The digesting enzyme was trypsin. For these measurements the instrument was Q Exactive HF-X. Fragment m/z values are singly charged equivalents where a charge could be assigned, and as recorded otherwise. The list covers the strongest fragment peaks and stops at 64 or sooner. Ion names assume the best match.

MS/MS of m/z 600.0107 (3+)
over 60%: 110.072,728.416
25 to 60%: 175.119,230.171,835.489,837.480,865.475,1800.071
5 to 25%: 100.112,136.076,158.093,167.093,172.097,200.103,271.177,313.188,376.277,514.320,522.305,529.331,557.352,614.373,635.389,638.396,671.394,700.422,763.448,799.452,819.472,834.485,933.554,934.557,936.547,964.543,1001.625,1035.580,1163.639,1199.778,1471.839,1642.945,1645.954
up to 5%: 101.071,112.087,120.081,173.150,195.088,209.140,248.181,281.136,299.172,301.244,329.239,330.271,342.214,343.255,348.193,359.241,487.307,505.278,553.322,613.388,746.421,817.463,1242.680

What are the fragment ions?
101.071 -> imm. Q, 110.072 -> imm. H, 112.087 -> imm. R-17, 136.076 -> imm. Y, 158.093 -> y1-17, 167.093 -> int. GH-28, 175.119 -> y1, 195.088 -> int. GH, 200.103 -> int. AQ, 230.171 -> whole tag, 271.177 -> y2-17, 299.172 -> int. VAQ, 301.244 -> a1, 313.188 -> int. AQI, 329.239 -> b1, 342.214 -> y3-17, 348.193 -> int. IYA, 359.241 -> y3, 505.278 -> y4-17, 522.305 -> y4, 557.352 -> b2, 614.373 -> b3, 635.389 -> y5, 671.394 -> b4, 700.422 -> a5, 728.416 -> b5, 746.421 -> y6-17, 763.448 -> y6, 817.463 -> y7-17, 834.485 -> y7, 837.480 -> a6, 865.475 -> b6, 933.554 -> y8, 936.547 -> a7, 964.543 -> b7, 1035.580 -> b8, 1163.639 -> b9

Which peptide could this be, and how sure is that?
(tmt)-VK(succ)GGGHVAQIYAIR, probability 0.90

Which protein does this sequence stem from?
Small ribosomal subunit protein uS9 (RPS16, P62249), residues 72 to 85.

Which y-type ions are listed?
y1, y3, y4, y5, y6, y7 and y8.